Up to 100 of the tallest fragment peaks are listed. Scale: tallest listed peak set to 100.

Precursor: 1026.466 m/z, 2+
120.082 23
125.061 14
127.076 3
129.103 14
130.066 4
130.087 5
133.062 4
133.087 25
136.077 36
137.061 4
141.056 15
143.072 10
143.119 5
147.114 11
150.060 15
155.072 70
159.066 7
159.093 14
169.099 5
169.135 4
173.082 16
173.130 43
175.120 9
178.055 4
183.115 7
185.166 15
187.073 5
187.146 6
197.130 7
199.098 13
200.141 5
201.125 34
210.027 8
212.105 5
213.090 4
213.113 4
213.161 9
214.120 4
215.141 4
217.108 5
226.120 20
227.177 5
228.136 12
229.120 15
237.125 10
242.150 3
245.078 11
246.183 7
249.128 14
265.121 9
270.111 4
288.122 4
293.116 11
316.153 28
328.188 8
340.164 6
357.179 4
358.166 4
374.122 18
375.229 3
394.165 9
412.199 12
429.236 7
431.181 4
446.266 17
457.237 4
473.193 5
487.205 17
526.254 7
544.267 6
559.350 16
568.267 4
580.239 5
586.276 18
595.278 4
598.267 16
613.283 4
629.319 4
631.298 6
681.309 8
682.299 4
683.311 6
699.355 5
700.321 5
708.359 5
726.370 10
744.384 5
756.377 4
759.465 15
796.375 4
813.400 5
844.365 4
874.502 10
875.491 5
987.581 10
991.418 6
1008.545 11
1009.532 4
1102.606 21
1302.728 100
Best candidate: VIDEELNPQWGETYEVM
Estimated probability: 90%
Chemical formula: C91H134N20O32S
Monoisotopic mass: 2050.9194 Da
Bonds covered: 8 of 16
Protein: Extended synaptotagmin-1 (ESYT1, Q9BSJ8)
Species: Homo sapiens
Neutral mass: 2050.917 Da
Peptide ends: one end was not made by the enzyme
Annotation:
- 136.08: Imm-Y
- 150.06: y1
- 159.09: Imm-W
- 185.17: a2
- 213.16: b2
- 249.13: y2
- 328.19: b3
- 429.24: a4
- 457.24: b4
- 568.27: b5-H2O
- 586.28: b5
- 699.36: b6
- 796.38: b7-NH3
- 813.40: b7

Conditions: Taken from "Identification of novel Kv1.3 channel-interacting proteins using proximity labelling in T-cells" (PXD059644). The material is from Homo sapiens. Sample details: strain: Jurkat clone E6-1; material: cells; medium: RPMI-1640 with 10% FBS. Cleaved with trypsin. Source instrument: Q Exactive. Note that fragments of known charge are reported as if singly charged.